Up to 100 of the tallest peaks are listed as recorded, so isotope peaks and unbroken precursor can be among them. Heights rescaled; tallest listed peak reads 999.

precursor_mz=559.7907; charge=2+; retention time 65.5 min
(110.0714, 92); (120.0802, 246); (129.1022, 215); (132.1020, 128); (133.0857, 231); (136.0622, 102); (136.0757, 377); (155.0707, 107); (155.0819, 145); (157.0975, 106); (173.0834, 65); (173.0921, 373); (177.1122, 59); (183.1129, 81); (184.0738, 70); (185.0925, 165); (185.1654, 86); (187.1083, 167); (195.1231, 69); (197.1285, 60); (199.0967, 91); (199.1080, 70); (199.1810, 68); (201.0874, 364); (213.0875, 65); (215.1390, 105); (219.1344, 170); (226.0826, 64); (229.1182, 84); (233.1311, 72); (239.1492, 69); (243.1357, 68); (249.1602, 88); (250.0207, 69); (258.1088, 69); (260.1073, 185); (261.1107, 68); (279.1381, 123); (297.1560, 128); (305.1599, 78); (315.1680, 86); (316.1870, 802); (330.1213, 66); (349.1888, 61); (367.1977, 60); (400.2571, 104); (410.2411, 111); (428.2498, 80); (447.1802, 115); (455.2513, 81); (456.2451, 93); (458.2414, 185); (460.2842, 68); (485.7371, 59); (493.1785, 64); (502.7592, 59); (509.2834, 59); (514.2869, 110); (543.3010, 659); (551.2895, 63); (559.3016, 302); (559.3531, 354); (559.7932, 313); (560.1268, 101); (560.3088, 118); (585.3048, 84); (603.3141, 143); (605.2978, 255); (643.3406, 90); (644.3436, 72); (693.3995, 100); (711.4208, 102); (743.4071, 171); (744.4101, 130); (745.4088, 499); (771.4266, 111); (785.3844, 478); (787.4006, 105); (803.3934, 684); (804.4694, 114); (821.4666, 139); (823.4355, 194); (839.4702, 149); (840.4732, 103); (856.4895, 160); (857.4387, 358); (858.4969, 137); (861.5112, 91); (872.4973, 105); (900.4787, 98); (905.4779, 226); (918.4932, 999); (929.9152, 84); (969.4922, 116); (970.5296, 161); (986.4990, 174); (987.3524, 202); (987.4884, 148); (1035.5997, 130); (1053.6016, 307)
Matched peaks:
y8 918.4932
y3 316.1870
b7 803.3934
b7-H2O 785.3844
a2 173.0921
b2 201.0874
precursor++ 559.7932
b5 605.2978
imm. F 120.0802
b4-H2O 458.2414
y2 219.1344
b9 987.4884
y1 132.1020
y7 771.4266
y5 514.2869
y8-H2O 900.4787
internal KEPT 456.2451
Candidate peptides:
1. AEFKEPTPSL (confidence 0.99)
PTMs: none
Calculated mass: 1117.5655 Da
Precursor mass error: +1.2 ppm
Explained intensity: 34%
Cleavages seen: 6 of 9
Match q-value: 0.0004
Protein: Uncharacterized protein MISP3 (MISP3, Q96FF7)
Protein positions: 179-188
Protein's organism: Homo sapiens
Residues whose order the peaks leave open: A1-E2, K4-E5, P6-T7

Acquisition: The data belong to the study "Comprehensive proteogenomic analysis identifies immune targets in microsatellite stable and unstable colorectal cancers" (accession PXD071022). Species: Homo sapiens. The sample: material: primary tumor tissue (colon); clinical group: colorectal adenocarcinoma; extract: HLA class I peptides (W6/32 immunoprecipitation). Protease: none. Instrument | Orbitrap Ascend.